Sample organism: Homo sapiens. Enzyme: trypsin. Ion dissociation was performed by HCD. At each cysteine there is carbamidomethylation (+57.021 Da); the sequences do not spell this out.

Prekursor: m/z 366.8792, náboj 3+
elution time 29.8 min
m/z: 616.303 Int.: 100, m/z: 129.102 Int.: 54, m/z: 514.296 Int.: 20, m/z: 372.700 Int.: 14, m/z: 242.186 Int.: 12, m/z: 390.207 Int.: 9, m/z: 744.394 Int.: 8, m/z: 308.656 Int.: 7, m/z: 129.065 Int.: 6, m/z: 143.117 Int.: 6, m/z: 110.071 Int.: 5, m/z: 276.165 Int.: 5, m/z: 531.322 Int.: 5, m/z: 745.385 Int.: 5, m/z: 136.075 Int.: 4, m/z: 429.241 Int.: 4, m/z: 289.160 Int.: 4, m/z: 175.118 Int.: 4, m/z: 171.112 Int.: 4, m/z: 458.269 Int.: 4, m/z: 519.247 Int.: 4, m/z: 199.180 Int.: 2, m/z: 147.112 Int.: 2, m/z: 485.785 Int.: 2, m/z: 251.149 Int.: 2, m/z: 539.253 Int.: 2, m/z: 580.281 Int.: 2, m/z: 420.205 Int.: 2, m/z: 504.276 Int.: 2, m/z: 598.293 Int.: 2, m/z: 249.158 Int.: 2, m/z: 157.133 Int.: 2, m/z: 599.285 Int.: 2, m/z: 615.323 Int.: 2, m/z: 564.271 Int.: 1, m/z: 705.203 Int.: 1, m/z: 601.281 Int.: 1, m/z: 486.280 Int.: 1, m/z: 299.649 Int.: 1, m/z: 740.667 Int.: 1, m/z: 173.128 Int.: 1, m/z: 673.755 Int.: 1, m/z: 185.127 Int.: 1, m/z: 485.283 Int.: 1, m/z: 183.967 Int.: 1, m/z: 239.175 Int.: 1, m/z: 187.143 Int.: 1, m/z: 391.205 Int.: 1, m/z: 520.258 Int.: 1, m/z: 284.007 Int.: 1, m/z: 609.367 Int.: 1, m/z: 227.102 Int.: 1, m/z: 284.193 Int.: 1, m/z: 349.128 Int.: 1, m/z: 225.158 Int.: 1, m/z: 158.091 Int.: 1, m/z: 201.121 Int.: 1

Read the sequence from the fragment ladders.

Precursor record: m/z 366.8792 | charge 3+ | neutral mass 1097.616 Da.

Here is the y series, read from the C-terminus and starting from water plus a proton (19.018):
y1 175.118: +156.100 = R
y 289.160: +114.042 = a mass that would fit N, or G + G
y 390.207: +101.047 = T
y 519.247: +129.040 = a mass that would fit E
y 616.303: +97.056 = P
y 744.394: +128.091 = K
Whole peptide (MH+) minus the last y ion: 354.23 = residues not identified by this step

The steps fix [354.23 Da]KP[129.040 Da]T[114.042 Da]R, where a mass stands for residues that they leave open.

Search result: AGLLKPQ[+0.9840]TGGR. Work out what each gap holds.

The gap of 354.23 is AGLL, calculated 354.227.
The gap of 129.040 is Q[+0.9840], calculated 129.043.
The gap of 114.042 is GG, calculated 114.043.
The peptide's calculated mass is 1097.619 Da.

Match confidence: confident, 99%
Peak labels: {"y6": 616.303, "y10++": 514.296, "y7++": 372.700, "LK internal": 242.186, "y4": 390.207, "y7": 744.394, "y6++": 308.656, "b2": 129.065, "GL-CO internal": 143.117, "y8++": 429.241, "y3": 289.160, "y1": 175.118, "GL internal": 171.112, "y5": 519.247, "y9++": 485.785, "y6-H2O": 598.293, "y6-H2O++": 299.649, "PQ[+0.9840] internal": 227.102, "GLL internal": 284.193, "y1-NH3": 158.091}